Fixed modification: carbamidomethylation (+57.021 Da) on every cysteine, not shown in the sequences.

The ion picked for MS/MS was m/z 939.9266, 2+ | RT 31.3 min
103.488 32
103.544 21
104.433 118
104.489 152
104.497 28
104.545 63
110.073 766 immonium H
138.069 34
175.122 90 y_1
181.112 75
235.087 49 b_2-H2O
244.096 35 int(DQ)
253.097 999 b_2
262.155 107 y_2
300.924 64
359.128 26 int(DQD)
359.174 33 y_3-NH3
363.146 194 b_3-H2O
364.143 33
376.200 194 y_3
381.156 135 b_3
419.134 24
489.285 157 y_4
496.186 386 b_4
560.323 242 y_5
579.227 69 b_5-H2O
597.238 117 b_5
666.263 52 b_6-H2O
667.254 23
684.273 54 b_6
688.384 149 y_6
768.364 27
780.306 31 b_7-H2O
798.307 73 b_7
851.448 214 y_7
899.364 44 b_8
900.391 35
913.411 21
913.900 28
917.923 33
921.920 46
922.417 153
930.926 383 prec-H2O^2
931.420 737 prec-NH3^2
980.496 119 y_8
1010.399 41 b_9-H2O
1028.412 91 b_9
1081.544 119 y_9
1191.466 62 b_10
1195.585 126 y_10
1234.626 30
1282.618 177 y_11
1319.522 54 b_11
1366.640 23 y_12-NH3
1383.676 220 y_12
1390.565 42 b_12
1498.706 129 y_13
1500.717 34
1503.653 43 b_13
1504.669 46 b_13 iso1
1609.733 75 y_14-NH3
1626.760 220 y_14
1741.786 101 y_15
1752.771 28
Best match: HDQDTSNTEYQALNSR [high]
Modifications: none
Elemental formula: C75H115N25O32
Calculated monoisotopic mass: 1877.8140 Da
Bond coverage: 15 of 15
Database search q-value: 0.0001
Precursor neutral mass: 1877.839 Da
Stretches of unproven order: none

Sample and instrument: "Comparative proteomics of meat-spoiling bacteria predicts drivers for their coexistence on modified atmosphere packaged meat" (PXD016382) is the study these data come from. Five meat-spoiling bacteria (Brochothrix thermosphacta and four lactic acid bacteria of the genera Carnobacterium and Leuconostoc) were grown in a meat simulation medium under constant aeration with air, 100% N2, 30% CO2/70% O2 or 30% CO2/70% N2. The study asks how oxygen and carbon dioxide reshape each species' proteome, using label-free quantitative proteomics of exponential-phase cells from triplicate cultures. Sample conditions: material: bacterial cells; medium: meat simulation medium; time: exponential growth phase. Protease: trypsin. How were the spectra acquired? On Q Exactive HF-X, using HCD.